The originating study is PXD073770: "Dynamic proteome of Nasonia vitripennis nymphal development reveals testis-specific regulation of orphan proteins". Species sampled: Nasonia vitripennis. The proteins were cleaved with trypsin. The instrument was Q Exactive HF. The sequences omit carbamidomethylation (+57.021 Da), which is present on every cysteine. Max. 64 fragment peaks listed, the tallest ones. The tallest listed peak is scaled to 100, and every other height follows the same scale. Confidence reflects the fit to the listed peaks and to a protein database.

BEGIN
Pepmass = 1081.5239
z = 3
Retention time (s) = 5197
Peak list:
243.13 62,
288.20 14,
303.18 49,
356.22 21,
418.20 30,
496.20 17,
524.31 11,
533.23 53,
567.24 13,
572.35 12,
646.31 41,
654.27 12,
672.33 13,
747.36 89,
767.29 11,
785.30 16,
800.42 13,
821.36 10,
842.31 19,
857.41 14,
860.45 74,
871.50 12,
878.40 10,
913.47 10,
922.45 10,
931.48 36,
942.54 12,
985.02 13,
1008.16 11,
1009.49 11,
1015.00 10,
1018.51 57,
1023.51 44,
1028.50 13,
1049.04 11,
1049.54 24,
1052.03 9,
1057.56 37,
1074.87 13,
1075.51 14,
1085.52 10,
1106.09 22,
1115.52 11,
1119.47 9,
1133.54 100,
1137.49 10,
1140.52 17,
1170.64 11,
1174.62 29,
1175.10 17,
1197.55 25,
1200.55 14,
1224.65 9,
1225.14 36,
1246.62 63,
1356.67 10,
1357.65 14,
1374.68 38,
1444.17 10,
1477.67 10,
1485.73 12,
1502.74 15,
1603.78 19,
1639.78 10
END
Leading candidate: ELIPAPDDASMGPPTFTQQLDSALTIDDGAR
ID confidence: 0.98
Modified residues: none
Molecular formula: C139H220N36O51S
Theoretical neutral mass: 3241.5449 Da
Matched intensity: 69%
Backbone bonds with an ion: 20 of 30
Neutral mass: 3241.550 Da
Order not fixed by the main ion series: E1-L2, P4-A5, P6-A9, P13-F16, G29-R31
Identified fragments: 243.13 b2; 303.18 y3; 356.22 b3; 418.20 y4; 496.20 int(PAPDD); 524.31 b5; 533.23 y5; 567.24 int(PAPDDA); 646.31 y6; 672.33 int(PPTFTQ); 747.36 y7; 860.45 y8; 913.47 y9-H2O; 922.45 b9; 931.48 y9; 1009.49 b10; 1015.00 y19-NH3²⁺; 1018.51 y10; 1023.51 y19²⁺; 1052.03 y20²⁺; 1075.51 p-H2O³⁺; 1115.52 y11-H2O; 1133.54 y11; 1140.52 b11; 1197.55 b12; 1246.62 y12; 1356.67 y13-H2O; 1357.65 y13-NH3; 1374.68 y13; 1444.17 y28²⁺; 1485.73 y14-NH3; 1502.74 y14; 1603.78 y15
Probable second peptide in the scan: DVEKAEFAFSIYDADGSNNIDAADLGNLLR (3+, m/z 1081.85): 288.20 y2; 572.35 y5; 871.50 y8; 942.54 y9; 1057.56 y10; 1170.64 y11